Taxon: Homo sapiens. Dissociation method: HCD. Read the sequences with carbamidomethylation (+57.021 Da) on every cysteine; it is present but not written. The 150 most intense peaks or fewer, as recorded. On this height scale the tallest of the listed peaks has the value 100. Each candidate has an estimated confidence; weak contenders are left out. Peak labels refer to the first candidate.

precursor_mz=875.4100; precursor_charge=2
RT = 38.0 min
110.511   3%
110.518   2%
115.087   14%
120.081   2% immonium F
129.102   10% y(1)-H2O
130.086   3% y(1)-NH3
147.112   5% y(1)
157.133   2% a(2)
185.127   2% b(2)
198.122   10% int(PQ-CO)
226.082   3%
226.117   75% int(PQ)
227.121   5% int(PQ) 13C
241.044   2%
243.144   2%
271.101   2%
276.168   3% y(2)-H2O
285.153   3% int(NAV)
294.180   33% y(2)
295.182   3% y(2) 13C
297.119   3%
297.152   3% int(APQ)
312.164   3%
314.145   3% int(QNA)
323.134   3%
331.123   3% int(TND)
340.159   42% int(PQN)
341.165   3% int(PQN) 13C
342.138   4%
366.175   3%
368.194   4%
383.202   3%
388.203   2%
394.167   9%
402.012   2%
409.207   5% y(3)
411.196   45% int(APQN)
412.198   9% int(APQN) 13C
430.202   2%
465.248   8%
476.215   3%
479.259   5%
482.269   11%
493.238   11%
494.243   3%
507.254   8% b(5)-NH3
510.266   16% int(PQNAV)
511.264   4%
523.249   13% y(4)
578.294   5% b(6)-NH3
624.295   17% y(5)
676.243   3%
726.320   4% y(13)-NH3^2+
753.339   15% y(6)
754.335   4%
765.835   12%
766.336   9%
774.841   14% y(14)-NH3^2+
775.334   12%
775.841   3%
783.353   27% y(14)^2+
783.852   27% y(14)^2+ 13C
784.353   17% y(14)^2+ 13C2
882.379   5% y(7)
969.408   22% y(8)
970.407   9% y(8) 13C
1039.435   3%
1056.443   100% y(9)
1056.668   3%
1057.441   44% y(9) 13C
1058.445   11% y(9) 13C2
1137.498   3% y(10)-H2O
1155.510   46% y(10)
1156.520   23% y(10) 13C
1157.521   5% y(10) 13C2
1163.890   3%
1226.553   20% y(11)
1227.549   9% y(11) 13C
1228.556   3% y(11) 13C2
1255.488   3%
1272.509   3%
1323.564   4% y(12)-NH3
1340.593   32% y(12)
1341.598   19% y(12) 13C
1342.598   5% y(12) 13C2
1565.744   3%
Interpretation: LAPQNAVSSEETNDFK
Posterior probability: 0.99
PTMs: none
Error: -9.3 ppm
Stretches of unproven order: L1-A2, P3-Q4